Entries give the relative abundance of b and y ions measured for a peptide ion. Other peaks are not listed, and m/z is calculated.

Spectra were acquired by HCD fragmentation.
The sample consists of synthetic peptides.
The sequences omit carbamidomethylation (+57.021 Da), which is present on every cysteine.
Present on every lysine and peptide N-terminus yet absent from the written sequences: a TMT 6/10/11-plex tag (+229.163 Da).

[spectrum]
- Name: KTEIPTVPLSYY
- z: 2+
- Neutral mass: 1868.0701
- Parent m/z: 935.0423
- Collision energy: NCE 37
          m/z    intensidad    asignación
-----------------------------------------
      182.081             4            y1
      345.145             9            y2
      432.177             3            y3
      564.855           100         b6 2+
      587.428            18            b1
      614.389            48         b7 2+
      642.313            14            y5
      662.916             4         b8 2+
      688.476             9            b2
      719.458             3         b9 2+
      817.518            78            b3
      930.602            74            b4
     1027.655             6            b5
     1128.703            45            b6
     1227.771            30            b7
     1437.908             1            b9

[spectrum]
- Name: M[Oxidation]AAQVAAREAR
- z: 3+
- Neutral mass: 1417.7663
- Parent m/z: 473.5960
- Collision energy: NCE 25
          m/z    intensidad    asignación
-----------------------------------------
      175.119            12            y1
      246.156           100            y2
      301.672             1         y5 2+
      337.191             2         y6 2+
      375.199             3            y3
      377.206             4            b1
      386.725             1         y7 2+
      448.243             5            b2
      486.273             4         y9 2+
      519.280             8            b3
      521.791            14        y10 2+
      522.795             5         b8 2+
      587.316           100         b9 2+
      602.337             2            y5
      622.835            10        b10 2+
      647.338            14            b4
      673.374             2            y6
      746.407             3            b5

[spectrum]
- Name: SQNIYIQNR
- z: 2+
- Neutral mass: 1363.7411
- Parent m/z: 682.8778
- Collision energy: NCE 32
          m/z    intensidad    asignación
-----------------------------------------
      175.119            64            y1
      289.162            14            y2
      317.202            40            b1
      417.220             8            y3
      445.261            32            b2
      530.305            14            y4
      559.304            65            b3
      672.388           100            b4
      693.368            28            y5
      806.452            13            y6
      835.451            81            b5
      920.495            18            y7
      948.535            37            b6
     1048.553            11            y8
     1076.594             8            b7
     1190.637            20            b8

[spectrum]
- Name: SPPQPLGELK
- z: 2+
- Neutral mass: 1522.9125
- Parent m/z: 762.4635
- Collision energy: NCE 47
          m/z    intensidad    asignación
-----------------------------------------
      317.202            98            b1
      376.276           100            y1
      414.255            10            b2
      443.284             4         y6 2+
      489.360            62            y2
      511.308             3            b3
      604.366             2         y9 2+
      618.402            12            y3
      639.366            14            b4
      675.424            55            y4
      788.508            19            y5
      885.561            50            y6
     1013.619             1            y7
     1035.567             1            b8
     1110.672             3            y8
     1207.725             3            y9

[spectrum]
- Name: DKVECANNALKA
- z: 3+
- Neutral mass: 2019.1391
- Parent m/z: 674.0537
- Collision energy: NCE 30
          m/z    intensidad    asignación
-----------------------------------------
      345.197            42            b1
      351.731            12         b2 2+
      401.265            19         b3 2+
      447.313            53            y2
      465.787            67         b4 2+
      545.802            43         b5 2+
      560.397            68            y3
      581.321            39         b6 2+
      631.434            39            y4
      638.342            98         b7 2+
      695.363           100         b8 2+
      730.882            93         b9 2+
      745.477            25            y5
      787.424            27        b10 2+
      838.482            27        y11 2+
      859.520            19            y6
      930.566            16            b4
     1090.597            15            b5
     1219.630             6            y9

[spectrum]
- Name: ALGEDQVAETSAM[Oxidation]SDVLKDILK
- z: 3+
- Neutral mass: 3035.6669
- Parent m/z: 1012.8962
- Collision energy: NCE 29
          m/z    intensidad    asignación
-----------------------------------------
      301.207             2            b1
      376.276             4            y1
      414.291             2            b2
      489.360             2            y2
      594.410             1         y6 2+
      600.355             1            b4
      602.444             4            y3
      643.944             6         y7 2+
      715.382             5            b5
      717.471             2            y4
      843.441             2            b6
      942.509             3            b7
      948.050             1        y13 2+
     1012.571            10        y14 2+
     1013.547           100            b8
     1048.090             1        y15 2+
     1074.729             1            y5
     1142.589             2            b9
     1161.653             2        y17 2+
     1218.122             2        b19 2+
     1243.637             1           b10
     1331.207             1        b21 2+

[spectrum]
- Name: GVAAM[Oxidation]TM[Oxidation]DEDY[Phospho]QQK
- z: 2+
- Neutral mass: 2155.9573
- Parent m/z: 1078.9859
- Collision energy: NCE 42
          m/z    intensidad    asignación
-----------------------------------------
      287.192            77            b1
      376.276            76            y1
      386.260            94            b2
      457.297           100            b3
      504.334            41            y2
      528.334            83            b4
      632.393            17            y3
      675.370             7            b5
      776.417             3            b6
      875.423            22            y4
      990.450             7            y5
     1119.492             6            y6
     1234.519             5            y7

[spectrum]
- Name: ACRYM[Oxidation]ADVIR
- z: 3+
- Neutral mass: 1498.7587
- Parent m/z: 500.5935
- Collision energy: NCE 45
          m/z    intensidad    asignación
-----------------------------------------
      175.119           100            y1
      288.203            13            y2
      301.207            31            b1
      309.173            25         b3 2+
      360.689             1         y6 2+
      387.271            63            y3
      390.705             5         b4 2+
      461.238            29            b2
      464.223             1         b5 2+
      502.298            17            y4
      557.255             9         b7 2+
      573.336            29            y5
      617.339             2            b3
      720.371             1            y6

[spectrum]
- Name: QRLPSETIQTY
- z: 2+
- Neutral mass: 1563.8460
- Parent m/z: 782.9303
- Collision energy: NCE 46
          m/z    intensidad    asignación
-----------------------------------------
      182.081            82            y1
      283.129            20            y2
      358.229            59            b1
      406.253            20         b5 2+
      470.774           100         b6 2+
      514.330            89            b2
      521.298            30         b7 2+
      577.840             7         b8 2+
      627.414            16            b3
      811.499            11            b5
      940.541            77            b6
     1041.589            20            b7
     1154.673             5            b8

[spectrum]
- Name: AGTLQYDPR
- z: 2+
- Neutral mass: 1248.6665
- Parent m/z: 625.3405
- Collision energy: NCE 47
          m/z    intensidad    asignación
-----------------------------------------
      175.119            74            y1
      272.172           100            y2
      301.207             7            b1
      358.229             6            b2
      459.276            10            b3
      572.361             3            b4
      700.419             3            b5

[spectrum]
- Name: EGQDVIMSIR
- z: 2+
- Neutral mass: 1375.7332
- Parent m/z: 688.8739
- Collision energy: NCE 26
          m/z    intensidad    asignación
-----------------------------------------
      175.119            59            y1
      288.203             6            y2
      359.213            29            b1
      375.235             8            y3
      416.234             8            b2
      506.276             7            y4
      544.293             9            b3
      619.360            10            y5
      659.320           100            b4
      718.428            97            y6
      758.388            33            b5
      833.455            12            y7
      871.472            44            b6
     1002.513            30            b7
     1018.535            43            y9
     1089.545            28            b8
     1202.629            19            b9